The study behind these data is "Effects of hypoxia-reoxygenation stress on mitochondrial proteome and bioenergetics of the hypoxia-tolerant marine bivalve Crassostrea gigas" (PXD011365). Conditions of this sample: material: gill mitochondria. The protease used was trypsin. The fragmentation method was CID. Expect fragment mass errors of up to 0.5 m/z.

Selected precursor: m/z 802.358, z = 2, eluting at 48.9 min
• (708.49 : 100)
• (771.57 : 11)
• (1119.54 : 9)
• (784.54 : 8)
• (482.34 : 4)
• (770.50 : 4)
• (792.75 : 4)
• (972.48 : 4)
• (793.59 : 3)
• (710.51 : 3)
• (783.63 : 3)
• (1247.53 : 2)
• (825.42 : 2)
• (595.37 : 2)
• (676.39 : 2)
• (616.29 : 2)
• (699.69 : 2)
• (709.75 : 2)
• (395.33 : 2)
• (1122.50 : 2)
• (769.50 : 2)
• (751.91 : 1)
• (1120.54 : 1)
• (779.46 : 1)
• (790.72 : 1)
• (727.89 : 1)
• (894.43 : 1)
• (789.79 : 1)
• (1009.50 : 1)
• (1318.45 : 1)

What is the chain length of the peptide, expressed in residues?
The peptide is 14 residues long.

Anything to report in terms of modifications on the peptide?
Yes: oxidation on M7.

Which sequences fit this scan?
1. TSPAQFM(ox)DDISGYR | very strong

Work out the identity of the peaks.
395.33 y3 | 482.34 y4 | 595.37 y5 | 708.49 y12 2+ | 710.51 y6 | 779.46 b7 | 825.42 y7 | 894.43 b8 | 972.48 y8 | 1009.50 b9 | 1119.54 y9 | 1120.54 y9 isotope | 1122.50 b10 | 1247.53 y10

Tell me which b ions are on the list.
b7, b8, b9 and b10.

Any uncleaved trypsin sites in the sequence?
No.

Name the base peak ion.
m/z 708.49 = y12 2+; the last 12 residues (PAQFMDDISGYR), charge 2+.

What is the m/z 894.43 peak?
Ion: b8. m/z: 894.43. Corresponds to the first 8 residues (TSPAQFMD), charge 1+.